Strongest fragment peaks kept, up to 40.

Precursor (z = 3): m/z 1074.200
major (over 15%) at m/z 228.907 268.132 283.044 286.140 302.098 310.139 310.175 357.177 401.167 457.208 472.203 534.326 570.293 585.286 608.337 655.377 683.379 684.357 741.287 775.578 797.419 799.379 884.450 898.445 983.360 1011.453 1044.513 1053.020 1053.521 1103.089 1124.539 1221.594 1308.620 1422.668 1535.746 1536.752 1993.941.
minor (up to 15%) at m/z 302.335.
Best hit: DDAVALVDVFAPPDFILNSPIGC(cam)ADGQLYK (confident, 99%)
Modifications: carbamidomethylation on C23
Explained intensity: 78%
Cleavages seen: 16 of 29
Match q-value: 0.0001
Order not shown by the fragments: D1-A3, F10-A11, P12-I16, G22-D25, G26-L28, Y29-K30
Matched peaks: 286.140 [internal-DAV]; 302.098 [b3]; 310.139 [internal-PPD]; 310.175 [y2]; 357.177 [internal-DAVA]; 401.167 [b4]; 457.208 [internal-PPDF]; 472.203 [b5]; 570.293 [internal-PPDFI]; 585.286 [b6]; 608.337 [y5]; 683.379 [internal-PPDFIL]; 684.357 [b7]; 799.379 [b8]; 898.445 [b9]; 1011.453 [y9]; 1044.513 [y19-NH3++]; 1053.020 [y19++]; 1053.521 [y19++ iso1]; 1124.539 [y10]; 1221.594 [y11]; 1308.620 [y12]; 1422.668 [y13]; 1535.746 [y14]; 1536.752 [y14 iso1]

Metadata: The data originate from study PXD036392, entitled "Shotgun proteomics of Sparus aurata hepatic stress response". Sample organism: Sparus aurata. The sample: material: liver; trial: net handling; time: 45 days. enzyme=trypsin. The spectra were recorded on Q Exactive.